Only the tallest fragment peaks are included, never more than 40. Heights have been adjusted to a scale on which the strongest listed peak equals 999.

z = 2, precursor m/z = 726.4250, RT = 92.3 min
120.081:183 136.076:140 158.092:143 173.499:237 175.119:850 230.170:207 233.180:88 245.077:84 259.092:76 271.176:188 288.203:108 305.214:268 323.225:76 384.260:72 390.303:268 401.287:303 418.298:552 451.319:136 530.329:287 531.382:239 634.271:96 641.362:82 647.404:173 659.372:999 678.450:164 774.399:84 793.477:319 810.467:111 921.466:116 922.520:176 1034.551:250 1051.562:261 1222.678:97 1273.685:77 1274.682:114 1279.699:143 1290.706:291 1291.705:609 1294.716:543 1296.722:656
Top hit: [TMTpro]-ILFDEELLR
How sure: 0.99
Chemical formula: C61[13C]7H111N13[15N]2O19 | Theoretical neutral mass: 1450.8356 Da | Explained intensity: 62% | Bonds covered: 8 of 8 | Residues the ladder does not order: none
Fragment ions:
120.081 183 immonium F
136.076 140 ?
158.092 143 y(1)-NH3+
173.499 237 ?
175.119 850 y(1)+
230.170 207 ?
233.180 88 ?
245.077 84 int(DE)
259.092 76 int(EE)
271.176 188 y(2)-NH3+
288.203 108 y(2)+
305.214 268 intact tag
323.225 76 ?
384.260 72 y(3)-NH3+
390.303 268 a(1)+
401.287 303 y(3)+
418.298 552 b(1)+
451.319 136 ?
530.329 287 y(4)+
531.382 239 b(2)+
634.271 96 ?
641.362 82 y(5)-H2O+
647.404 173 ?
659.372 999 y(5)+
678.450 164 b(3)+
774.399 84 y(6)+
793.477 319 b(4)+
810.467 111 ?
921.466 116 y(7)+
922.520 176 b(5)+
1034.551 250 y(8)+
1051.562 261 b(6)+
1222.678 97 ?
1273.685 77 ?
1274.682 114 ?
1279.699 143 ?
1290.706 291 ?
1291.705 609 ?
1294.716 543 ?
1296.722 656 ?

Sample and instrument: The sample material stems from Rattus norvegicus. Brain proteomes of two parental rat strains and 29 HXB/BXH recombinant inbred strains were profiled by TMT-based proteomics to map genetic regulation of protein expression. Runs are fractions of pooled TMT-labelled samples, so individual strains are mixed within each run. Whole brain lysed in urea, Lys-C and trypsin digestion, 11-plex or 16-plex TMT labelling, offline basic reversed-phase fractionation, acidic LC-MS/MS on Orbitrap Fusion. Experimental condition: material: whole brain. Digestion protease: trypsin. The spectra come from Orbitrap Fusion, and fragmentation was by HCD.